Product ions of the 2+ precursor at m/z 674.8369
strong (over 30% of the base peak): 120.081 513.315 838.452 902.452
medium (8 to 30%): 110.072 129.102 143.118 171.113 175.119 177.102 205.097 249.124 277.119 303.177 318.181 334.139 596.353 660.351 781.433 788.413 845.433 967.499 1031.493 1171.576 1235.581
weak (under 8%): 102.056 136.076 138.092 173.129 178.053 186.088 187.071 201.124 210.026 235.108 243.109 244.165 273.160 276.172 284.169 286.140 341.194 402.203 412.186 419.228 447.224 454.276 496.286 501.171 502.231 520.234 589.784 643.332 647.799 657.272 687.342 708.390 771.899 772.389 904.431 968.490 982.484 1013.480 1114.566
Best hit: IGFEGGQM[Oxidation]PLQR [0.99]
Modifications: oxidation on M8
Molecular formula: C58H93N17O18S
Bond coverage: 10 of 11
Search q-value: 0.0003
Protein: Large ribosomal subunit protein uL15 (rplO, A5FN02)
Residues: 49-60
Taxon: Flavobacterium johnsoniae
Residues the ladder does not order: P9-L10
Fragment ions: imm F = 120.081, y8 = 902.452, y4 = 513.315, y8-CH4SO = 838.452, y9 = 1031.493, y9-CH4SO = 967.499, y5 = 660.351, y1 = 175.119, y7 = 845.433, a2 = 143.118, b2 = 171.113, internal GF = 205.097, y11 = 1235.581, b3 = 318.181, internal GF-CO = 177.102, internal GFE = 334.139, y2 = 303.177, y7-CH4SO = 781.433, internal FE = 277.119, y5-CH4SO = 596.353, internal FE-CO = 249.124, y6 = 788.413, imm E = 102.056, b4 = 447.224, internal GGQ = 243.109, a4 = 419.228, y10-CH4SO = 1114.566, y9-H2O = 1013.480, y10 2+ = 589.784, internal GQ = 186.088, y4-NH3 = 496.286, internal EG = 187.071

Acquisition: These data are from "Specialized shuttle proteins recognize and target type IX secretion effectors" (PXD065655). The biological source of the sample is Flavobacterium johnsoniae. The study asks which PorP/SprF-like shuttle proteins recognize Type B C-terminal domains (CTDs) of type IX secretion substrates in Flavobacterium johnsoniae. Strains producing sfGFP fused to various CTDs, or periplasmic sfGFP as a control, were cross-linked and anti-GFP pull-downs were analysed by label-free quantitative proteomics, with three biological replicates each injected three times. Conditions of this sample: strain: CJ1827 (streptomycin-resistant derivative of ATCC 17061); material: cell lysate; medium: Casitone Yeast Extract (CYE); extract: anti-GFP co-immunoprecipitation after DSSO cross-linking. Digest: trypsin. Tandem mass spectra were obtained on Q Exactive Plus. Fragments with a clear isotope pattern were recalculated as singly charged ions.